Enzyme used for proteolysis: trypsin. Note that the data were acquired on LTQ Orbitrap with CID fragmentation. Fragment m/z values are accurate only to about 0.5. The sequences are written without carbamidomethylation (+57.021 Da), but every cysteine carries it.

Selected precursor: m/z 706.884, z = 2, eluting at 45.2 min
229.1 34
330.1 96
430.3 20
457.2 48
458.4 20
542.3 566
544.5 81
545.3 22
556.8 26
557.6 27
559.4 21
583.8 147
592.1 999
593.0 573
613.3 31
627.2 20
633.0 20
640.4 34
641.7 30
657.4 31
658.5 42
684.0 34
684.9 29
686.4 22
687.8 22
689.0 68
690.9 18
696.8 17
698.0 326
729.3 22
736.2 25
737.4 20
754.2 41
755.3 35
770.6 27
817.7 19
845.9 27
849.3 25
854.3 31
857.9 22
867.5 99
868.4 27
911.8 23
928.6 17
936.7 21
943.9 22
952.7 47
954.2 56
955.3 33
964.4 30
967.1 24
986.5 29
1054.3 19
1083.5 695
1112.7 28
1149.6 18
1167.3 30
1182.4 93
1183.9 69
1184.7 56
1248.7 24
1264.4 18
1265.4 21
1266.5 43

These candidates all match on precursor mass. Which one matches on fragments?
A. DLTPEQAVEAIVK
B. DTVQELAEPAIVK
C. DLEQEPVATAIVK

A, namely DLTPEQAVEAIVK.

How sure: 0.99
Marked peaks:
1083.5 y10
542.3 y10^2+
698.0 prec-H2O^2+
583.8 y11-H2O^2+
330.1 b3
1266.5 b12
658.5 y6
854.3 b8
986.5 y9
729.3 y7
559.4 y5
430.3 y4